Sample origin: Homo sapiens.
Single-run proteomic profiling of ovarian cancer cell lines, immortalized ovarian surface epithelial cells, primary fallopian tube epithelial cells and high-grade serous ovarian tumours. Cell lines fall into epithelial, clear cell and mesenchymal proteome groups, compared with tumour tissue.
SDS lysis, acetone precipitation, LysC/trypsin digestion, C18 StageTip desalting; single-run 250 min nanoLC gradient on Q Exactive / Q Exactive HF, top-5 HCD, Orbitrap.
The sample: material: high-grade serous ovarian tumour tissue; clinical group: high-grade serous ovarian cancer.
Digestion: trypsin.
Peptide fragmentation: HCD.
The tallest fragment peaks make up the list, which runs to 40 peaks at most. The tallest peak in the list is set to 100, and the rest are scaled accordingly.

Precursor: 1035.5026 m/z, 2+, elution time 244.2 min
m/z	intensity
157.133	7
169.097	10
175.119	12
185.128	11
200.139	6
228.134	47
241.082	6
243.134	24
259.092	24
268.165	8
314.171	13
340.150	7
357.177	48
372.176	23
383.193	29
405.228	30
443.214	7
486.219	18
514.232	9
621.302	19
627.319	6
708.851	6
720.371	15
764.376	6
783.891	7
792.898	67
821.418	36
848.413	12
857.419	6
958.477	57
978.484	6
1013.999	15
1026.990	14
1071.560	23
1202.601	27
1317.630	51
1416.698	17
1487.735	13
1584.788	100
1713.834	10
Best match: [+43.0058]-ALEEPAVDMLHTVTDMVR
Estimated confidence: very strong, 99%
Chemical formula: C87H144N24O30S2
Theoretical neutral mass: 2068.9922 Da
Error: -0.7 ppm
Matched intensity: 92%
Cleavages seen: 15 of 17
Protein match: Interferon-induced GTP-binding protein Mx1 (MX1, P20591)
Protein positions: 464-481
Measured neutral mass: 2068.991 Da
Assignments:
ion	m/z
y(1)	175.119
y(3)	405.228
y(5)	621.302
y(6)	720.371
y(7)	821.418
y(8)	958.477
y(9)	1071.560
y(10)	1202.601
y(11)	1317.630
y(12)	1416.698
y(12)(2+)	708.851
y(13)	1487.735
y(14)	1584.788
y(14)(2+)	792.898
y(15)	1713.834
y(15)(2+)	857.419
y(17)(2+)	978.484
b(2)	228.134
b(3)	357.177
b(4)	486.219
y(14)-18(2+)	783.891
y(15)-18(2+)	848.413
a(2)	200.139
prec-17(2+)	1026.990
internal PA	169.097
internal EE-18	241.082
internal LE	243.134
internal EE	259.092
internal PAV	268.165
internal LEE	372.176
internal PAVD	383.193
internal PAVDM	514.232
internal PAVDML	627.319